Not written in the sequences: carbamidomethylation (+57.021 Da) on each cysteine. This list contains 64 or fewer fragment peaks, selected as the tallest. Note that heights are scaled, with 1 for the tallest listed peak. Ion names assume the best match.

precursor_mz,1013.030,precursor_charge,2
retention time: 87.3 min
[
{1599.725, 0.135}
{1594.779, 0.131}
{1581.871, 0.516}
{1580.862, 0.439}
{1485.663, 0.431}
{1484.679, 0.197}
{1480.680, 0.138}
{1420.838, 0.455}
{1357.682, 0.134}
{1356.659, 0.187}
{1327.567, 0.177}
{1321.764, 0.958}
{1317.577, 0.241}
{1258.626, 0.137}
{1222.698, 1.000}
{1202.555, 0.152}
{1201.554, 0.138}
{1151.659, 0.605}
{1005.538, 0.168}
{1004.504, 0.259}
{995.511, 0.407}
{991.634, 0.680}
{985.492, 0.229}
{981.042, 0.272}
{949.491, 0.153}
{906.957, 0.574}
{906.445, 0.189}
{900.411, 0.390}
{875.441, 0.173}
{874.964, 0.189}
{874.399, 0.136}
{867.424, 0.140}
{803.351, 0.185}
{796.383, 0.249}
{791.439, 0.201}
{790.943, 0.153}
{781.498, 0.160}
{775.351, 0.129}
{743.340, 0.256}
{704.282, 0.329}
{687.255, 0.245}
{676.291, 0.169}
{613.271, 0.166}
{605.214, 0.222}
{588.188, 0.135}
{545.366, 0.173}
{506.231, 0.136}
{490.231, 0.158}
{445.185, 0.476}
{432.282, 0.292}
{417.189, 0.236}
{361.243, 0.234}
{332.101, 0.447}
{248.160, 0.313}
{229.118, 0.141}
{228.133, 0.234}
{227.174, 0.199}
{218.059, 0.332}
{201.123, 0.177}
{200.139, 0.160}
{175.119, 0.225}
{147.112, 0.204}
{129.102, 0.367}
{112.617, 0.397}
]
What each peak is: y1 147.11; y2 248.16; y3 361.24; y4 432.28; y5 545.37; y7 781.50; y9 991.63; y10 1151.66; y11 1222.70; y12 1321.76; y13 1420.84; y14 1580.86; y14++ 790.94; b2 218.06; b3 332.10; b4 445.19; b5 605.21; b6 704.28; b7 803.35; b8 874.40; b13 1480.68; y1-H2O 129.10; b5-NH3 588.19; b6-NH3 687.26; a4 417.19; a6 676.29; precursor-NH3++ 1004.50; internal NL-CO 200.14; internal NL 228.13; y14++ isotope 791.44; y14 isotope 1581.87
Putative peptide: GCNLCVVACPLHVIALTK
How sure: 99%
Other possibilities: none in contention
Modified residues: only the fixed ones | Calculated monoisotopic mass: 2024.0369 Da | Matched intensity: 59% | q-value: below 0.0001 | Neutral mass: 2024.045 Da | Residues whose order the peaks leave open: G1-C2, P10-L11, H12-V13

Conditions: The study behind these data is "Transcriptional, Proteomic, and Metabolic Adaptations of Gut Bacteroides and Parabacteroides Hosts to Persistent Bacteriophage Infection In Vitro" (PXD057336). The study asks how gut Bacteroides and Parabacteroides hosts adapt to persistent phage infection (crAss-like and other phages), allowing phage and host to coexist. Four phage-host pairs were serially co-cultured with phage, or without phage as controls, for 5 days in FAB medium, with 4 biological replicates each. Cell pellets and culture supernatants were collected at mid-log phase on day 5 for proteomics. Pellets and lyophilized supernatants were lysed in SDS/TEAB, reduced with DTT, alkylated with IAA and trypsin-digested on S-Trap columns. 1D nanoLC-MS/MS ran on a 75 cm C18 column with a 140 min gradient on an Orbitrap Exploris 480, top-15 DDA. Enzyme: trypsin. Fragmentation by HCD; spectra measured on Orbitrap Exploris 480.